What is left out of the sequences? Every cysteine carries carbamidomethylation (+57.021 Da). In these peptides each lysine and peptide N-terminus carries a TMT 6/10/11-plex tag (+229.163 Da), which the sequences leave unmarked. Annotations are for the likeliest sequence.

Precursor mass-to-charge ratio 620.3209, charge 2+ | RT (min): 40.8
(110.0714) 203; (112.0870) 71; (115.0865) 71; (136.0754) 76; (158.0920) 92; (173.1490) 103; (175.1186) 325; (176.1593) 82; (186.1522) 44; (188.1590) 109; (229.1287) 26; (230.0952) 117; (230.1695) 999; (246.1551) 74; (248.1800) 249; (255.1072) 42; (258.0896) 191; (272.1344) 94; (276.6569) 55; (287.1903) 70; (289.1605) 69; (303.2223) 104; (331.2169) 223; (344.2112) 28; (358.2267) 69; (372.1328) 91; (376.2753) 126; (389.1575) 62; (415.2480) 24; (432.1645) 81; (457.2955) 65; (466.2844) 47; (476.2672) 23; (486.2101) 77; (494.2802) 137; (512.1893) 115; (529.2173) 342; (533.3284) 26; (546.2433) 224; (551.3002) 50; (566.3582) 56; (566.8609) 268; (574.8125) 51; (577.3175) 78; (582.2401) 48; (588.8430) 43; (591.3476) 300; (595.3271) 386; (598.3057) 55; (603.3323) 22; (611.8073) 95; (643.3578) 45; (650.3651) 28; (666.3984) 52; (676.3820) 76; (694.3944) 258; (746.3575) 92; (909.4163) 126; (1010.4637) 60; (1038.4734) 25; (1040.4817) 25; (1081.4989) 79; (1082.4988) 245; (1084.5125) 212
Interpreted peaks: y1 = 175.1186 | y2 = 289.1605 | y4 = 546.2433 | y6 = 746.3575 | y7 = 909.4163 | b1 = 331.2169 | b2 = 494.2802 | b3 = 595.3271 | b4 = 694.3944 | y1-NH3 = 158.0920 | y2-NH3 = 272.1344 | y3-NH3 = 432.1645 | y4-NH3 = 529.2173 | b2-H2O = 476.2672 | b3-H2O = 577.3175 | b4-H2O = 676.3820 | a1 = 303.2223 | a2 = 466.2844 | a4 = 666.3984 | parent-NH3 2+ = 611.8073 | PCN internal = 372.1328 | immonium R-NH3 = 112.0870 | immonium Y = 136.0754 | tag ion = 230.1695
Rank 1: TYTVPCNR - 99%
Calculated monoisotopic mass: 1238.6280 Da
Precursor mass error: -0.6 ppm
Intensity explained: 53%
Backbone bonds with an ion: 6 of 7
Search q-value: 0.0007
Measured neutral mass: 1238.627 Da

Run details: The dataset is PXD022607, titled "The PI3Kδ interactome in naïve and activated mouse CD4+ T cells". Species of origin: Mus musculus. The sample: material: CD4+ T cell blasts; extract: streptavidin affinity purification; mixed: p110δ-AviTag vs control pull-down, unstimulated vs TCR-stimulated. The digestion used trypsin. Spectra were recorded on Q Exactive Plus using HCD fragmentation.